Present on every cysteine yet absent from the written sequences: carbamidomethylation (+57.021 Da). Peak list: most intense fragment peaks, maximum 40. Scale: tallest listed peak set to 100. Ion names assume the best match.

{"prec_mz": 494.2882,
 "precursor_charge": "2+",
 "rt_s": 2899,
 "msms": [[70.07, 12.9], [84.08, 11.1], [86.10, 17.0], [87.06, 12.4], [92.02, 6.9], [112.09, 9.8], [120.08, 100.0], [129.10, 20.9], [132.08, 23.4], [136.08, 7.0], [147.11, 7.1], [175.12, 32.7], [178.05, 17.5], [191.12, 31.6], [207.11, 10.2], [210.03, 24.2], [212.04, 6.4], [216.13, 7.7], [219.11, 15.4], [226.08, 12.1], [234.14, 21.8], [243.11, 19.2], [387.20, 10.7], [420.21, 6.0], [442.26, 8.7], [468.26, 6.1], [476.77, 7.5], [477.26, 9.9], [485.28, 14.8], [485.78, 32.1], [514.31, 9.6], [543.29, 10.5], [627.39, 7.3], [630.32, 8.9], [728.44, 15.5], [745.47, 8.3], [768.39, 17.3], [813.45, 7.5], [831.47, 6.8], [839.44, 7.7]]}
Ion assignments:
- y1 +R, 175.12
- y6, 745.47
- b2 +NQ, 243.11
- b7, 813.45
- y4-NH3, 514.31
- y5-NH3, 627.39
- y6-NH3, 728.44
- b2-NH3, 226.08
- a1, 87.06
- parent-H2O 2+, 485.28
- parent-NH3 2+, 485.78
- immonium L/I, 86.10
- immonium R-NH3, 112.09
Top hit: NQTLSLRR
Conf.: uncertain, 45%
Next best: NQTISLRR - uncertain, 45%
Observed mass: 986.562 Da

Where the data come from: The sample was obtained from Nicotiana benthamiana. The sample: material: leaves; extract: immunoprecipitation. Proteolysis: trypsin. The measurements were made on Q Exactive.